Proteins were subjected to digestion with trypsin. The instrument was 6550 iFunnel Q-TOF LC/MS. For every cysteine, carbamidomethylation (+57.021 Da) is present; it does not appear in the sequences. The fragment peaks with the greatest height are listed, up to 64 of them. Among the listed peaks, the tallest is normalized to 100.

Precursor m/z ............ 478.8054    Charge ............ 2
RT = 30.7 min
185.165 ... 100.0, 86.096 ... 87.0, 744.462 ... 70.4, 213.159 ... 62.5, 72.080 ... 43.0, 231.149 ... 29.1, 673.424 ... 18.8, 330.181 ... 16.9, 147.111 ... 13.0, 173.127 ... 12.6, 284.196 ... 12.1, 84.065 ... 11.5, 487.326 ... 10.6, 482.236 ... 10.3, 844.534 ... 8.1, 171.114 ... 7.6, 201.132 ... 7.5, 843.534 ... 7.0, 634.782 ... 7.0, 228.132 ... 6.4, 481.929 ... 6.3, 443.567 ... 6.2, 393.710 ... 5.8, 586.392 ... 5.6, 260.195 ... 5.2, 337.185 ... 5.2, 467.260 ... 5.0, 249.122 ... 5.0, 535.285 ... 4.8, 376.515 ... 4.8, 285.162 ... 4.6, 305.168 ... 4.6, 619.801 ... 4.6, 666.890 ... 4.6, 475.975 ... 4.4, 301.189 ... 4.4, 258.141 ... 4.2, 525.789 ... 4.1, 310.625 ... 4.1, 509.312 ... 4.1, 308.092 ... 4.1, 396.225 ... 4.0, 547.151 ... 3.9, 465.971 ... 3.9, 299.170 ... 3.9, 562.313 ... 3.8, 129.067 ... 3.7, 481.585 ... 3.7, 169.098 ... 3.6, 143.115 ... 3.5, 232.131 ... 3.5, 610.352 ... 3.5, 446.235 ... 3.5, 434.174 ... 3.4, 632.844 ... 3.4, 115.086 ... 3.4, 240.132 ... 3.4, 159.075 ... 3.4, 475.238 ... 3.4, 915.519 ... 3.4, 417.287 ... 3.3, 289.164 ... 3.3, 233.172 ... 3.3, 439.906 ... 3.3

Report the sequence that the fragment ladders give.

The precursor at m/z 478.8054, charge 2+, has a neutral mass of 955.596 Da.

y series, C-terminal end first, starting from the mass of water plus a proton (19.018):
y1 147.111: +128.093 = K
y2 260.195: +113.084 = L/I
y(n) 487.326: +227.131 = a gap that could be A + R, or L/I + N, or Q + V
y(n) 586.392: +99.066 = V
y(n) 673.424: +87.032 = S
y(n) 744.462: +71.038 = A
y(n) 843.534: +99.072 = V
From the last y ion to the whole peptide (MH+): 113.07 = L/I

Starting from a proton (1.007), the b series reads from the N-terminus:
b2 213.159: +212.152 = a gap that could be L/I + V
b3 284.196: +71.037 = A

These singly charged ions give only part of the sequence: LVASV<227.131>LK. L stands for leucine or isoleucine, which have the same mass.

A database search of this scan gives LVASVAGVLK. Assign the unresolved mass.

227.131: AGV, 227.127 by calculation
Peptide mass: 955.607 Da (calculated).

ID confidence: very high, 99%
Peaks accounted for: V immonium at 72.080 | L/I immonium at 86.096 | int. AG at 129.067 | y1+ at 147.111 | int. AS at 159.075 | int. VA at 171.114 | a2+ at 185.165 | b2+ at 213.159 | int. VAG at 228.132 | y2+ at 260.195 | b3+ at 284.196 | y5+ at 487.326 | y6+ at 586.392 | y7+ at 673.424 | y8+ at 744.462 | y9+ at 843.534